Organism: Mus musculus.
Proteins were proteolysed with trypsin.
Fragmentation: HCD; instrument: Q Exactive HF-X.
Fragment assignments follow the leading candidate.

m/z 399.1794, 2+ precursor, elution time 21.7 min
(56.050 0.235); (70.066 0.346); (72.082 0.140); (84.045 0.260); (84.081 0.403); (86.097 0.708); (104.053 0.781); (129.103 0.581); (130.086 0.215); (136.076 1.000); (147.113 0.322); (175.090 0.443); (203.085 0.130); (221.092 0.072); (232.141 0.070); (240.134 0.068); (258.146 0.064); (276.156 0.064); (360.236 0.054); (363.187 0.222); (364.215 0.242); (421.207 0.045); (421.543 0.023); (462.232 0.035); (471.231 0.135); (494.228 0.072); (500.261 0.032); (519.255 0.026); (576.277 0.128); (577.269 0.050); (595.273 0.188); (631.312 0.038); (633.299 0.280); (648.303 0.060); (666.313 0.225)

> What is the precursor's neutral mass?
Using (m/z − 1.00728) × 2, the mass is 796.344 Da.

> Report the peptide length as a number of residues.
Residues: 7.

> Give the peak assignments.
| m/z | ion |
|---|---|
| 104.053 | imm M |
| 129.103 | y1-H2O |
| 175.090 | a2 |
| 84.081 | imm K-NH3 |
| 147.113 | y1 |
| 84.045 | imm E-H2O |
| 666.313 | y6 |
| 363.187 | y3 |
| 130.086 | y1-NH3 |
| 595.273 | y5 |
| 203.085 | b2 |
| 494.228 | y4 |
| 258.146 | y2-H2O |
| 276.156 | y2 |
| 648.303 | y6-H2O |
| 577.269 | y5-H2O |

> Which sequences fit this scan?
MATMSEK
ID confidence: secure, 99%

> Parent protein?
p21-activated protein kinase-interacting protein 1 (Pak1ip1, Q9DCE5), residues 370 to 376.

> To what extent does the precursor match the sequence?
-2.1 ppm, based on a calculated m/z of 399.1802.